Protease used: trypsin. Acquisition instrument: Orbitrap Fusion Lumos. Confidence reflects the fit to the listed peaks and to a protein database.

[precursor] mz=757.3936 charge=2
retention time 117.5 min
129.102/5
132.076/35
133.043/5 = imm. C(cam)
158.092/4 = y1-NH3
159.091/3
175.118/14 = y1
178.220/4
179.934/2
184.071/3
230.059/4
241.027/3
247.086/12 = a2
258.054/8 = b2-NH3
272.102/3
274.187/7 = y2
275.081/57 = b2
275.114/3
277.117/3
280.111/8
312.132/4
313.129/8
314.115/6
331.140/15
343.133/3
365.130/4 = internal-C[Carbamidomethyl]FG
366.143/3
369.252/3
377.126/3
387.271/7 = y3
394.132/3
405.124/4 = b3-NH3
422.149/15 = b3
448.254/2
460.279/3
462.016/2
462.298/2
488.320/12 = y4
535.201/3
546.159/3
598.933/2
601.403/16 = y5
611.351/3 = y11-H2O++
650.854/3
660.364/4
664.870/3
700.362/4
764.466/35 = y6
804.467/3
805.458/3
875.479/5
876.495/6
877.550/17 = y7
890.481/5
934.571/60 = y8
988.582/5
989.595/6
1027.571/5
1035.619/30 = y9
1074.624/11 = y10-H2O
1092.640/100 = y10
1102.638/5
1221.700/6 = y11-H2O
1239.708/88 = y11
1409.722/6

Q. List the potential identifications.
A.
#1 NC[Carbamidomethyl]FGTGLYLTLVR [very strong]

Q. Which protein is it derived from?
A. Retinal-specific phospholipid-transporting ATPase ABCA4 (ABCA4, P78363), residues 1149 to 1161.

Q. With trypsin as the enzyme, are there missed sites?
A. No site was missed.